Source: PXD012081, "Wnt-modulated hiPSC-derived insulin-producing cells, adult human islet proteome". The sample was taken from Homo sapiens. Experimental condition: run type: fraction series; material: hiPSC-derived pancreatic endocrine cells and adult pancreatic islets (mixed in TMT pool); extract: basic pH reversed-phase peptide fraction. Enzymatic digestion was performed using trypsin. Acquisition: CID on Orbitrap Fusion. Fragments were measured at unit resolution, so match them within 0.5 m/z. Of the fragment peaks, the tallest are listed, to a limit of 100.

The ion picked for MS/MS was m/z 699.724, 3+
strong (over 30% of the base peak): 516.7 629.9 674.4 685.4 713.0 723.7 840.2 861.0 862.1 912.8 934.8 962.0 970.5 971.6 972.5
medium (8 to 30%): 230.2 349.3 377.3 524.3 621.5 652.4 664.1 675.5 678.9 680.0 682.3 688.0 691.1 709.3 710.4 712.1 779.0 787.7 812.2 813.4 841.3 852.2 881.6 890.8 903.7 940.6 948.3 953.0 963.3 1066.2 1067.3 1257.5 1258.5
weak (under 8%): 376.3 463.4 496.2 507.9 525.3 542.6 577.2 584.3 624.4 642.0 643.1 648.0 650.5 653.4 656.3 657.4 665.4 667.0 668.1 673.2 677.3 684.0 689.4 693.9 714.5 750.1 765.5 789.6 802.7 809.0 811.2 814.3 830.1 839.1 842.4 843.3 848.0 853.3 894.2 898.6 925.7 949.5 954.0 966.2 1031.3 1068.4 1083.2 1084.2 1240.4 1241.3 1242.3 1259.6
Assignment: (tmt)-FFQGMPEK(tmt)PTTTVR, firm, 99%
Modifications: a TMT 6/10/11-plex tag on the N-terminus and a TMT 6/10/11-plex tag on K8; Molecular formula: C90[13C]8H155N21[15N]2O25S; Matched intensity: 26%; Cleavages seen: 8 of 13; From protein: DNA mismatch repair protein Msh2 (MSH2, P43246); Measured neutral mass: 2096.150 Da
Peak annotations: 674.4 = y6, 516.7 = y7^2+, 723.7 = y11^2+, 787.7 = y12^2+, 861.0 = y13^2+, 377.3 = b1, 524.3 = b2, 652.4 = b3, 709.3 = b4, 912.8 = b12^2+, 962.0 = b13^2+, 656.3 = y6-H2O, 657.4 = y6-NH3, 953.0 = b13-H2O^2+, 349.3 = a1, 496.2 = a2, 624.4 = a3, 525.3 = b2 isotope, 653.4 = b3 isotope, 675.5 = y6 isotope, 710.4 = b4 isotope